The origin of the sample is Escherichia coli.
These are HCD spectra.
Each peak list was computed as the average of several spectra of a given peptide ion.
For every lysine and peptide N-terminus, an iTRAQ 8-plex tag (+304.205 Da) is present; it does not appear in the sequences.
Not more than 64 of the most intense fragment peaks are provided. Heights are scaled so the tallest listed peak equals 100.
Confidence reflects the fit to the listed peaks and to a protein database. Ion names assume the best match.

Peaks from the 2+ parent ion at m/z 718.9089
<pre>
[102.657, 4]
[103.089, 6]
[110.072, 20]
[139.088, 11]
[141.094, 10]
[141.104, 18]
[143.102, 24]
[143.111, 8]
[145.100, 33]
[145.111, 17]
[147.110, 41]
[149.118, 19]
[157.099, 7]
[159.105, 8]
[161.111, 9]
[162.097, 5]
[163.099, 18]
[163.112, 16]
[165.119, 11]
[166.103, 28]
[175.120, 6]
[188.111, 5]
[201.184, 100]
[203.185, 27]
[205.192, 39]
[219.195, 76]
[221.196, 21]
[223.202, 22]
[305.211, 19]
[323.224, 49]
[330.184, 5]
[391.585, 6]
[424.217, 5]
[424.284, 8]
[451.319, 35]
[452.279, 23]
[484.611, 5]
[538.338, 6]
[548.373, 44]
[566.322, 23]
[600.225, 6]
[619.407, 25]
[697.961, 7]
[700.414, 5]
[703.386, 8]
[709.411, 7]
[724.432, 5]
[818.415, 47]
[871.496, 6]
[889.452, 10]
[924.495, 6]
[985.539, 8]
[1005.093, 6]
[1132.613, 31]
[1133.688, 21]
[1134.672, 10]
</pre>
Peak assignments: 451.319 = y1 +K | 548.373 = y2 +P | 619.407 = y3 +A | 871.496 = y5 +HD | 985.539 = y6 +N | 452.279 = b1 +F | 566.322 = b2 +N | 703.386 = b3 +H | 818.415 = b4 +D | 889.452 = b5 +A | 424.284 = a1 | 538.338 = a2 | 110.072 = immonium H | 305.211 = cleaved tag
Candidates:
- FNHDAPK 99%
Modified residues: only the fixed ones
Monoisotopic mass: 1435.8033 Da
Share of listed intensity explained: 27%
Bonds covered: 6 of 6
Taxon: Escherichia coli